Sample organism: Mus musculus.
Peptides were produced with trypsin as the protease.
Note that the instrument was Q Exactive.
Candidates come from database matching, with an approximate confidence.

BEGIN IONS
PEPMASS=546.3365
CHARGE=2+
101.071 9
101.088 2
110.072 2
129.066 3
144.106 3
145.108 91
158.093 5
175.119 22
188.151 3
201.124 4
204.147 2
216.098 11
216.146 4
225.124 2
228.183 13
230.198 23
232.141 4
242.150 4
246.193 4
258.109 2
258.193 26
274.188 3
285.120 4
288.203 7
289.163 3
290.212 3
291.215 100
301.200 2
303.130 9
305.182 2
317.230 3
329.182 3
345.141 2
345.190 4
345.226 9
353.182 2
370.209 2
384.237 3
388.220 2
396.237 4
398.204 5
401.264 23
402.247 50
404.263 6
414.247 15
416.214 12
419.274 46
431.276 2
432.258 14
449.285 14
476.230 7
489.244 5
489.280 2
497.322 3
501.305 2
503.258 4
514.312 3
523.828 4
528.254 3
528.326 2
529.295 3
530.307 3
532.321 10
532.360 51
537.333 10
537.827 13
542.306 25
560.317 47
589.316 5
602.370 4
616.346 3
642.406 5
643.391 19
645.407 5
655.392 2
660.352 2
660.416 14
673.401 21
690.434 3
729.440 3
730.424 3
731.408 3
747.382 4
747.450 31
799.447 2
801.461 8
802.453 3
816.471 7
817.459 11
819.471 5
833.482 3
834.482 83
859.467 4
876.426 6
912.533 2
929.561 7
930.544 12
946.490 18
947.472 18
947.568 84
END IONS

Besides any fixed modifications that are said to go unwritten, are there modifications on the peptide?
Affirmative: an iTRAQ 4-plex tag on the N-terminus and an iTRAQ 4-plex tag on K7.

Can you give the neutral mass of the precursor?
1090.658 Da, i.e. (m/z − 1.00728) × 2.

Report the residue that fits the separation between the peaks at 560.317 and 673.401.
Difference 113.084, in line with leucine or isoleucine (L/I) (residue mass 113.084).

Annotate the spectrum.
291.215 -> y(1) +K[+144.1021] | 419.274 -> y(2) +Q | 532.360 -> y(3) +L | 660.416 -> y(4) +Q | 747.450 -> y(5) +S | 834.482 -> y(6) +S | 258.193 -> b(1) +[+144.1021]-L | 345.226 -> b(2) +S | 432.258 -> b(3) +S | 560.317 -> b(4) +Q | 673.401 -> b(5) +L | 801.461 -> b(6) +Q | 274.188 -> y(1)-NH3 | 401.264 -> y(2)-H2O | 402.247 -> y(2)-NH3 | 642.406 -> y(4)-H2O | 643.391 -> y(4)-NH3 | 729.440 -> y(5)-H2O | 730.424 -> y(5)-NH3 | 816.471 -> y(6)-H2O | 817.459 -> y(6)-NH3 | 414.247 -> b(3)-H2O | 542.306 -> b(4)-H2O | 655.392 -> b(5)-H2O | 230.198 -> a(1) | 317.230 -> a(2) | 404.263 -> a(3) | 532.321 -> a(4) | 645.407 -> a(5) | 537.333 -> parent-H2O++ | 537.827 -> parent-NH3++ | 216.098 -> internal SQ | 242.150 -> internal QL | 285.120 -> internal SSQ-H2O | 303.130 -> internal SSQ | 329.182 -> internal SQL | 370.209 -> internal QLQ | 416.214 -> internal SSQL | 101.071 -> immonium Q | 145.108 -> cleaved tag

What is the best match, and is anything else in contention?
[+144.1021]-LSSQLQK[+144.1021]
Est. probability: 99%

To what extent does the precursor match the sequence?
Calculated m/z: 546.3368; error: -0.5 ppm.